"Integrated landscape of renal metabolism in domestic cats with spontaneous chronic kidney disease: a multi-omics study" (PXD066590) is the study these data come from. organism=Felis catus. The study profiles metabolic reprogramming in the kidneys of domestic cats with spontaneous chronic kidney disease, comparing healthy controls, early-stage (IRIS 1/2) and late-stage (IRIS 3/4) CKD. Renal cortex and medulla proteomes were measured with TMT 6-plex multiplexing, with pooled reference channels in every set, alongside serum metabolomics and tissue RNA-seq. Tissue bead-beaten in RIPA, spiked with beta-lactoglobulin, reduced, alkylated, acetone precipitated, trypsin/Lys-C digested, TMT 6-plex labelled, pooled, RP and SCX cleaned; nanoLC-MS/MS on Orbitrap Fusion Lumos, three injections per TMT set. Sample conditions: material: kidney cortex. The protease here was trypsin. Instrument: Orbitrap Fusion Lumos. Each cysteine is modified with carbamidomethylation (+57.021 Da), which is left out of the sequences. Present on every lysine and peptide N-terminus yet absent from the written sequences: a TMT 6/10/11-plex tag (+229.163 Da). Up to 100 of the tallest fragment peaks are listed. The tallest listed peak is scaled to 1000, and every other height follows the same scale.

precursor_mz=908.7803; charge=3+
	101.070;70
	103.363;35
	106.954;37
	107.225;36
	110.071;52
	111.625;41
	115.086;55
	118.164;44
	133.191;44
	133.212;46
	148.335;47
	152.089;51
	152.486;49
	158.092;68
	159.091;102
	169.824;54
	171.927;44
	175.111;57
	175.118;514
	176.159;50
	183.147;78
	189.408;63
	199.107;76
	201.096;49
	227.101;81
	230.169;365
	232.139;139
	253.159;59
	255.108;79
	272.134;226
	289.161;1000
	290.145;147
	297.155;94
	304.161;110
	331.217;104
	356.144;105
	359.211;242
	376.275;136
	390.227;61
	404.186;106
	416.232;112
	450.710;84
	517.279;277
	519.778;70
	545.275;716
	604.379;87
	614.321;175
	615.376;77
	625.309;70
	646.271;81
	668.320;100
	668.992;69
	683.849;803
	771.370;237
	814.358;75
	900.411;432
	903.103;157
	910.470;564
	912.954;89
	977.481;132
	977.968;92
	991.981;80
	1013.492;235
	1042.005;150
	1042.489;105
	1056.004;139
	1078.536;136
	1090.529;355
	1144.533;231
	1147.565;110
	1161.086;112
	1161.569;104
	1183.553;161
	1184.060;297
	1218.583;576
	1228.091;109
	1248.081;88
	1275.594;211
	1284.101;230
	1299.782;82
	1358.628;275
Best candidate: EGEPEELMVDNWRPAQPLN(deam)NR, probability 98%
Monoisotopic mass: 2723.3176 Da
Mass error: +0.5 ppm
Intensity explained: 72%
Backbone bonds with an ion: 15 of 20
Organism: Felis catus
Residues whose order the peaks leave open: V9-D10, N11-R13, P14-A15, P17-L18
Matched peaks:
175.118: y1 +R
289.161: y2 +N
404.186: y3 +N(deam)
614.321: y5 +PL
910.470: y8 +PAQ
683.849: y11^2 +NWR
912.954: y15^2
977.481: y16^2 +E
1042.005: y17^2 +E
1090.529: y18^2 +P
1183.553: y20^2 +GE
359.211: b1 +E
416.232: b2 +G
545.275: b3 +E
771.370: b5 +PE
900.411: b6 +E
1013.492: b7 +L
1144.533: b8 +M
1358.628: b10 +VD
991.981: b15^2
1056.004: b16^2 +Q
1161.086: b18^2 +PL
1218.583: b19^2 +N(deam)
1275.594: b20^2 +N
158.092: y1-NH3
272.134: y2-NH3
331.217: a1
903.103: p-NH3^3
199.107: internal EP-CO
227.101: internal EP
297.155: internal PAQ
356.144: internal EPE
101.070: imm. Q
159.091: imm. W
230.169: tag ion
1184.060: y20^2 M+1